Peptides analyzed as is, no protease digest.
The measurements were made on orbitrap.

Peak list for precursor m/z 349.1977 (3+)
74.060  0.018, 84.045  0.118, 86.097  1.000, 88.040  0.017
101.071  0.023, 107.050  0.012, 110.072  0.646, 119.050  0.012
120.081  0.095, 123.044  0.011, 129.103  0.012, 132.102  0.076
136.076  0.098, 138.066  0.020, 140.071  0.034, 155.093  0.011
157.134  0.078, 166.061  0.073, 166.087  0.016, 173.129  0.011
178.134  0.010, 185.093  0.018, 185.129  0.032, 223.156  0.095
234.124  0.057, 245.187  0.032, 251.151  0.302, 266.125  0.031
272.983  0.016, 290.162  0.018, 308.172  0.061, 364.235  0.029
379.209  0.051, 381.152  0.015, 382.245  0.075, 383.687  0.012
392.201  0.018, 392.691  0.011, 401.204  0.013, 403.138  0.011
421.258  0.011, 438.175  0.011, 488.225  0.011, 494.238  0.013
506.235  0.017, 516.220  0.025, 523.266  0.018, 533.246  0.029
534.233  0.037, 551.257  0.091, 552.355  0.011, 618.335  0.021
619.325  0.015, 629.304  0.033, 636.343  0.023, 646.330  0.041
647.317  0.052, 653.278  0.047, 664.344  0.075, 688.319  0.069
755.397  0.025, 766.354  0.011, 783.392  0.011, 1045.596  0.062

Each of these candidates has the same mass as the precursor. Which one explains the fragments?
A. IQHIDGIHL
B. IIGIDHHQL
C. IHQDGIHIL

C - IHQDGIHIL. For the b and y ions, the match counts are 4 for A, 1 for B and 10 for C.

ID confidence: 99%
Annotated peaks: y1 at 132.102, y2 at 245.187, y3 at 382.245, y5 at 552.355, b2 at 251.151, b3 at 379.209, b4 at 494.238, b5 at 551.257, b6 at 664.344, b7^2 at 401.204, y3-H2O at 364.235, b5-H2O at 533.246, b5-NH3 at 534.233, b6-H2O at 646.330, b6-NH3 at 647.317, b7-H2O at 783.392, b7-H2O^2 at 392.201, b7-NH3^2 at 392.691, a2 at 223.156, a5 at 523.266, int(HQ) at 266.125, int(GIH) at 308.172, int(HQD) at 381.152, int(GIHI) at 421.258, int(HQDG) at 438.175, imm(Q-NH3) at 84.045, imm(L/I) at 86.097, imm(D) at 88.040, imm(Q) at 101.071, imm(H) at 110.072